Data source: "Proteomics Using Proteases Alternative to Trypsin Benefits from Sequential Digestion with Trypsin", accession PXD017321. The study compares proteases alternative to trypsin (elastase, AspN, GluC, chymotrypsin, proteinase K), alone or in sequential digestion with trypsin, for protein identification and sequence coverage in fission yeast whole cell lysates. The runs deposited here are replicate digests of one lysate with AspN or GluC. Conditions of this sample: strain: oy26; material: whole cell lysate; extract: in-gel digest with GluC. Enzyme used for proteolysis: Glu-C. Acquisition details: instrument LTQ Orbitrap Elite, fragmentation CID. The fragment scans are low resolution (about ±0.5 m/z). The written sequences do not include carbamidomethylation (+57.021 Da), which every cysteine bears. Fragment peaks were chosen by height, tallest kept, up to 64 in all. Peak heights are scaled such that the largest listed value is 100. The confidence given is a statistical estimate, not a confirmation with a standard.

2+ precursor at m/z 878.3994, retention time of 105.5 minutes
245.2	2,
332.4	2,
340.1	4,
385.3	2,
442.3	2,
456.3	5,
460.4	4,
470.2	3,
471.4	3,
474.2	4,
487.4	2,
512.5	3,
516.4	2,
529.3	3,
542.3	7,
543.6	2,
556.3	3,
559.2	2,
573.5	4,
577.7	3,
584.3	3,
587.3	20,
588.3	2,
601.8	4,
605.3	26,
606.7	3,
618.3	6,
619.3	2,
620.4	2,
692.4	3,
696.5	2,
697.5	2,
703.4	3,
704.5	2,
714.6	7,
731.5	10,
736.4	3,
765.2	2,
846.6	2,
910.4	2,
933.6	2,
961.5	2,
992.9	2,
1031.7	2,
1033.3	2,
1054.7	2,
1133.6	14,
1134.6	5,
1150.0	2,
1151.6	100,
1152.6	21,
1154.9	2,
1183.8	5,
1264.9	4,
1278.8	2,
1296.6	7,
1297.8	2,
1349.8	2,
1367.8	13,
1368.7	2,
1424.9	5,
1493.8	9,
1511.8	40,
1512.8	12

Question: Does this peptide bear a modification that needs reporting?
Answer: No modification to report.

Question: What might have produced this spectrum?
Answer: AMGMTLPGSSSYLAGSPE (confidence 0.99)

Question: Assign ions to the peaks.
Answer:
y2 245.2
y3 332.4
y5-H2O 442.3
y5 460.4
b5-H2O 474.2
y6 573.5
b6-H2O 587.3
b6-H2O iso1 588.3
b6 605.3
a8 731.5
y7 736.4
b9 846.6
b10 933.6
y12-H2O 1133.6
y12-H2O iso1 1134.6
y12 1151.6
y12 iso1 1152.6
b12 1183.8
y13 1264.9
b13-H2O 1278.8
b13 1296.6
b13 iso1 1297.8
b14-H2O 1349.8
b14 1367.8
b14 iso1 1368.7
b15 1424.9
b16-H2O 1493.8
b16 1511.8
b16 iso1 1512.8